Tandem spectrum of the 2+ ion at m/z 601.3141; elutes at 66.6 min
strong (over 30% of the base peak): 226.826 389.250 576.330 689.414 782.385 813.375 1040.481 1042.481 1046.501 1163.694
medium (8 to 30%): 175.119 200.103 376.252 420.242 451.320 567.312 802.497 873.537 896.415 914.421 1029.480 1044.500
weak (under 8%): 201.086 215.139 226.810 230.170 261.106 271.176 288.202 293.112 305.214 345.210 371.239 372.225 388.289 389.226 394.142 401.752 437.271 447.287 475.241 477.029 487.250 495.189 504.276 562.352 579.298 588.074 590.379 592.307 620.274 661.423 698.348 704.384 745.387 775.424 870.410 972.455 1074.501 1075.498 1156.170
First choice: [TMTpro]-DFMDTLR [0.99]
Chemical formula: C46[13C]7H85N11[15N]2O16S
Calculated monoisotopic mass: 1200.6133 Da
Precursor error: +0.2 ppm
Matched intensity: 32%
Bond coverage: 6 of 6
Neutral mass: 1200.614 Da
Fragment annotation: 389.250 = y3, 782.385 = y6, 813.375 = b4, 175.119 = y1, 420.242 = b1, 914.421 = b5, 567.312 = b2, 896.415 = b5-18, 305.214 = intact tag, 698.348 = b3, 271.176 = y2-17, 592.307 = precursor-18^2, 487.250 = y4-17, 495.189 = internal FMDT, 288.202 = y2, 504.276 = y4, 394.142 = internal FMD, 372.225 = y3-17, 371.239 = y3-18

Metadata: For digestion, trypsin was used. Analysis was carried out on Orbitrap Fusion Lumos.